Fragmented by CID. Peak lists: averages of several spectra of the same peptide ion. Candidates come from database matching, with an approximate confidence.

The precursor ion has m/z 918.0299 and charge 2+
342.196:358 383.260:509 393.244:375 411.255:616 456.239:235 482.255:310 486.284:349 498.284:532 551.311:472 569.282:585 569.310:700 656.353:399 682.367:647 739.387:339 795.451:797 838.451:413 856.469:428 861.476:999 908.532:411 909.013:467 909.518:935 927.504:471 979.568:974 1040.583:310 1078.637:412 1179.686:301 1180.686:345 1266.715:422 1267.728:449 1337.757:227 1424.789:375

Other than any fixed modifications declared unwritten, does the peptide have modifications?
None.

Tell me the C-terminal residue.
Lysine, K.

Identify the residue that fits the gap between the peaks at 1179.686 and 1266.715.
Observed difference: 87.029. Matching residue: serine (S). Residue mass: 87.032.

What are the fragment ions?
{"y4": 482.255, "y5 +S": 569.282, "y6 +L": 682.367, "y7 +L": 795.451, "y8 +I": 908.532, "y9 +A": 979.568, "y10 +V": 1078.637, "y11 +T": 1179.686, "y12 +S": 1266.715, "y13 +A": 1337.757, "y14 +S": 1424.789, "y17²⁺ +PTV": 861.476, "b4": 411.255, "b5 +S": 498.284, "b7 +AS": 656.353, "b9 +TV": 856.469, "b10 +A": 927.504, "b11 +I": 1040.583, "b4-H2O": 393.244, "b6-H2O": 551.311, "b8-H2O": 739.387, "b9-H2O": 838.451, "a4": 383.260, "p-H2O²⁺": 909.013, "int(PTVSA)": 456.239, "p-H2O²⁺+i": 909.518, "y11+i": 1180.686, "y12+i": 1267.728}

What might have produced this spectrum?
LPTVSASTVAILLSTYAK - firm

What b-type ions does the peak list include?
b4, b5, b7, b9, b10 and b11.

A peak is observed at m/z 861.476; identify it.
The ion observed at m/z 861.476 is y17²⁺. It represents the last 17 residues (PTVSASTVAILLSTYAK), charge 2+.